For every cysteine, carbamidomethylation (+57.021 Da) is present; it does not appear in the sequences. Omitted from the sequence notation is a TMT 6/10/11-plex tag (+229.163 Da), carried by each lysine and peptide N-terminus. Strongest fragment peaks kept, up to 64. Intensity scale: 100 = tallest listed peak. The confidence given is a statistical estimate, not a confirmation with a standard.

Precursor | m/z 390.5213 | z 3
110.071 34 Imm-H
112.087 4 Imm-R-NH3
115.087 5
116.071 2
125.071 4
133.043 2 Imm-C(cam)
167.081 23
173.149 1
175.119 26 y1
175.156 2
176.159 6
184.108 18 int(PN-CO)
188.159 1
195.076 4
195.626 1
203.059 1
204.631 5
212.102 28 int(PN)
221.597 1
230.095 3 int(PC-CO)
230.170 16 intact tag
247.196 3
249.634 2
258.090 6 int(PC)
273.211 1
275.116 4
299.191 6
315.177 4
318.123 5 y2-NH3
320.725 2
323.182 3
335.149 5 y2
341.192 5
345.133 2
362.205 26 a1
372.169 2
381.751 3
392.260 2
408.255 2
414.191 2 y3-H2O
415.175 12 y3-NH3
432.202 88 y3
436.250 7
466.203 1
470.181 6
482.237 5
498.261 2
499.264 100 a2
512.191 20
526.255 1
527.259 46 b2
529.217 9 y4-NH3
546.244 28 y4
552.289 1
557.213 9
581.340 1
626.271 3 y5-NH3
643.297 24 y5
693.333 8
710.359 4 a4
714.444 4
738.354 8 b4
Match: CHPNPCR
P(correct): 0.99
Mods: only the fixed ones
Elemental formula: C44[13C]4H77N16[15N]O13S2
Share of listed intensity explained: 76%
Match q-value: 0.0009

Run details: The origin of the sample is Nematostella vectensis. The protease used was trypsin. The measurements were made on Q Exactive.